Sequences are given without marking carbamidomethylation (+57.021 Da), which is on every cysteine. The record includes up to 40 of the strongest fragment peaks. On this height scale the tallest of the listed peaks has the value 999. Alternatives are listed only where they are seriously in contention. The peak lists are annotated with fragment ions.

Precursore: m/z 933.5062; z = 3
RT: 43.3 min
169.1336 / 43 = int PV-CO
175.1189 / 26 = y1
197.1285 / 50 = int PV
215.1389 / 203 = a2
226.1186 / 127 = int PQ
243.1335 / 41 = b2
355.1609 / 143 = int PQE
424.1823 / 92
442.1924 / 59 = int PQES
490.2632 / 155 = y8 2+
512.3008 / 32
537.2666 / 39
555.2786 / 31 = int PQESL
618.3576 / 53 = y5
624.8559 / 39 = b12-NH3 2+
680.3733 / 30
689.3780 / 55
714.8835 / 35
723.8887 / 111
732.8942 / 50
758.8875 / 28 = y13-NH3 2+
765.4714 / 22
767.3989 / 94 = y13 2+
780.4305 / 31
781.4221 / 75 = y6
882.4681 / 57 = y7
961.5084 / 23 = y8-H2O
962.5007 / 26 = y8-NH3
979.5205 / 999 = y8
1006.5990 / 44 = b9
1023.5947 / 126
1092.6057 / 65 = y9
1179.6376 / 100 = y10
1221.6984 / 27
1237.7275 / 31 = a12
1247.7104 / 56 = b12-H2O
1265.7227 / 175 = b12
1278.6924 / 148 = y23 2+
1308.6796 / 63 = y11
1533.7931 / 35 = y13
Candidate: EIPVGLRLQTGTPQESLPTYTQTLR
Chance of being right: 0.99
Could also be: none in contention
Modifications: none; Formula: C123H204N34O40; Theoretical neutral mass: 2797.4974 Da; Error: -0.2 ppm; Precursor neutral mass: 2797.497 Da; Order not fixed by the main ion series: E1-I2, P3-Q9, T10-T12, P13-Q14, T21-L24

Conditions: Sample conditions: run type: standard. The experiment used HCD for fragmentation. The sample consists of synthetic peptides.